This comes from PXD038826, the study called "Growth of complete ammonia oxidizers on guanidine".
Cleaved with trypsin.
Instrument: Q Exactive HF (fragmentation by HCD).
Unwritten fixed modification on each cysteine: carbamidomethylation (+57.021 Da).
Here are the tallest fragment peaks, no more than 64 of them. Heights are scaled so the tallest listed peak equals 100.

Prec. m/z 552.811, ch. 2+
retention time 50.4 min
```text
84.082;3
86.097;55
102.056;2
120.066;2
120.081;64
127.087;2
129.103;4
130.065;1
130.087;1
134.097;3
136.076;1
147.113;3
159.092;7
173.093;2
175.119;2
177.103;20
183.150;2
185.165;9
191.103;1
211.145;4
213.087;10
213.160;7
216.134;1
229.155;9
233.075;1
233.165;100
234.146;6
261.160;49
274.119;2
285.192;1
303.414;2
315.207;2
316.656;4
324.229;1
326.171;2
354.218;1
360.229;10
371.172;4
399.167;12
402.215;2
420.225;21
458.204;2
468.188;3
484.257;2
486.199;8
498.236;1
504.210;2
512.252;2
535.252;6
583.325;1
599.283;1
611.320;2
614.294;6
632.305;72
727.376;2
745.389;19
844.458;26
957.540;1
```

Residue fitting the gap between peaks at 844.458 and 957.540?
The gap equals 113.082 and corresponds to leucine or isoleucine (L/I), which has a residue mass of 113.084.

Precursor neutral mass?
1103.607 Da, where the mass equals 2 times (m/z − 1.00728).

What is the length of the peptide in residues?
Residues: 9.

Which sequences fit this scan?
FIVLPDWSK
Conf.: 99%

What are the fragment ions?
84.082 is imm(K-NH3) | 86.097 is imm(L/I) | 120.081 is imm(F) | 129.103 is y1-H2O | 130.087 is y1-NH3 | 147.113 is y1 | 159.092 is imm(W) | 183.150 is internal-LP-CO | 185.165 is internal-IV-CO | 211.145 is internal-LP | 213.087 is internal-PD | 213.160 is internal-IV | 216.134 is y2-H2O | 233.165 is a2 | 234.146 is y2 | 261.160 is b2 | 274.119 is internal-WS | 316.656 is y5^2 | 326.171 is internal-LPD | 360.229 is b3 | 399.167 is internal-PDW | 402.215 is y3-H2O | 420.225 is y3 | 486.199 is internal-PDWS | 512.252 is internal-LPDW | 535.252 is y4 | 614.294 is y5-H2O | 632.305 is y5 | 727.376 is y6-H2O | 745.389 is y6 | 844.458 is y7 | 957.540 is y8

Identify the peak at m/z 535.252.
m/z 535.252 = y4; the last 4 residues (DWSK), charge 1+.

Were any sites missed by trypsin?
Count: 0.

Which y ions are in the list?
y1, y2, y3, y4, y5, y6, y7 and y8.

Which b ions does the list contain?
b2 and b3.